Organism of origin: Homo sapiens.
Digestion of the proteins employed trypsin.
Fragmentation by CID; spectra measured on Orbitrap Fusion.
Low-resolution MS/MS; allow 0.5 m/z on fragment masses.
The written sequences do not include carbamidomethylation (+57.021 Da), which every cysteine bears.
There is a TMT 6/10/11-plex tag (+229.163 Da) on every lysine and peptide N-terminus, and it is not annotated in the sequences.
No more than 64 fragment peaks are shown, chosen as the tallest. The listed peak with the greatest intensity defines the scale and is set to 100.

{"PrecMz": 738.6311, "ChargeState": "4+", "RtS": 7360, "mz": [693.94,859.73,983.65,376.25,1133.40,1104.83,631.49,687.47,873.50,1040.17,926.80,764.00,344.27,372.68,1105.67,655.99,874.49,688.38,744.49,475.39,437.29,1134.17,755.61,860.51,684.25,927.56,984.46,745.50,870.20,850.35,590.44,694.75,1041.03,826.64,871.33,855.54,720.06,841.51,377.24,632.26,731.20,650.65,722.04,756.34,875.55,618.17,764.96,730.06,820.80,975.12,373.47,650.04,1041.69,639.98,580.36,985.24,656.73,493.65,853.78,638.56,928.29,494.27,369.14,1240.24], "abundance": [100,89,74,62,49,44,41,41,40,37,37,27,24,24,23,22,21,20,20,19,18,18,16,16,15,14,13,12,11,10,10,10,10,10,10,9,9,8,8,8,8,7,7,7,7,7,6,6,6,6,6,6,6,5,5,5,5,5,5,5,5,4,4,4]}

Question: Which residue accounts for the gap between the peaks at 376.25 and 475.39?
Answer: Subtraction gives 99.14, which matches the residue mass of valine (V) (99.07).

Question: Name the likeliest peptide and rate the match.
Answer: VEAPSLDVHM(ox)DSPDINIEGPDVK
How sure: almost certain

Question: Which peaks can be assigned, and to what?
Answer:
344.27: y4++
372.68: y5++
376.25: y1
377.24: y1 iso1
437.29: y6++
475.39: y2
590.44: y3
687.47: y4
688.38: y4 iso1
744.49: y5
745.50: y5 iso1
764.00: b12++
855.54: y6-H2O
870.20: b14++
873.50: y6
874.49: y6 iso1
926.80: b15++
983.65: b16++
1040.17: b17++
1104.83: b18++
1133.40: b19++

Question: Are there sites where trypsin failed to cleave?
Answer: None.

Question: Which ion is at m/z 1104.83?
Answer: The m/z 1104.83 peak is b18++, meaning the first 18 residues (VEAPSLDVHMDSPDINIE), charge 2+.

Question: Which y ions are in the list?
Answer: y1, y2, y3, y4, y5 and y6.

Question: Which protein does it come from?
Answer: Neuroblast differentiation-associated protein AHNAK (AHNAK, Q09666), residues 4949 to 4971.